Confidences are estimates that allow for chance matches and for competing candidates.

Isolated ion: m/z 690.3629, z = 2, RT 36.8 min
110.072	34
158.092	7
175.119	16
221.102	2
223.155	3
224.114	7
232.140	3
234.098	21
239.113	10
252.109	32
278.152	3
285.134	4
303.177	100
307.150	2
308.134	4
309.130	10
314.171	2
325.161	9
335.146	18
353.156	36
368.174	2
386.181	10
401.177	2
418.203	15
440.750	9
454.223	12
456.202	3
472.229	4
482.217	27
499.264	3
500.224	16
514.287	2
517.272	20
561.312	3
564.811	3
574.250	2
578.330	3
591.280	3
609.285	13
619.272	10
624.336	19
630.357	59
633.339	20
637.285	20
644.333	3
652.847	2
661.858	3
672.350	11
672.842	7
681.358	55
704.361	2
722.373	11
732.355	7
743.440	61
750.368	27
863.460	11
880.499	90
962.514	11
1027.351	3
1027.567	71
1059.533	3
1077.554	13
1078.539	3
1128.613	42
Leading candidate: GGHTFHILVDAGR, probability 99%
Intensity explained: 92%
Bonds covered: 12 of 12
Protein: Testis-specific Y-encoded-like protein 6 (TSPYL6, Q8N831)
Organism: Homo sapiens
Neutral mass: 1378.711 Da
Stretches of unproven order: none
Ion assignments:
| m/z | ion |
|---|---|
| 110.072 | imm H |
| 158.092 | y1-NH3 |
| 175.119 | y1 |
| 221.102 | HT-H2O internal |
| 224.114 | a3 |
| 232.140 | y2 |
| 234.098 | b3-H2O |
| 239.113 | HT internal |
| 252.109 | b3 |
| 285.134 | FH internal |
| 303.177 | y3 |
| 325.161 | a4 |
| 335.146 | b4-H2O |
| 353.156 | b4 |
| 368.174 | HTF-H2O internal |
| 386.181 | HTF internal |
| 401.177 | y4-NH3 |
| 418.203 | y4 |
| 440.750 | y8²⁺ |
| 472.229 | a5 |
| 482.217 | b5-H2O |
| 499.264 | y5-H2O |
| 500.224 | b5 |
| 514.287 | y9²⁺ |
| 517.272 | y5 |
| 564.811 | y10²⁺ |
| 609.285 | a6 |
| 619.272 | b6-H2O |
| 624.336 | y11-H2O²⁺ |
| 630.357 | y6 |
| 633.339 | y11²⁺ |
| 637.285 | b6 |
| 652.847 | y12-H2O²⁺ |
| 661.858 | y12²⁺ |
| 681.358 | precursor-H2O²⁺ |
| 722.373 | a7 |
| 732.355 | b7-H2O |
| 743.440 | y7 |
| 750.368 | b7 |
| 863.460 | b8 |
| 880.499 | y8 |
| 962.514 | b9 |
| 1027.567 | y9 |
| 1059.533 | b10-H2O |
| 1077.554 | b10 |
| 1128.613 | y10 |

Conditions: Source species: Homo sapiens. The experiment used HCD for fragmentation.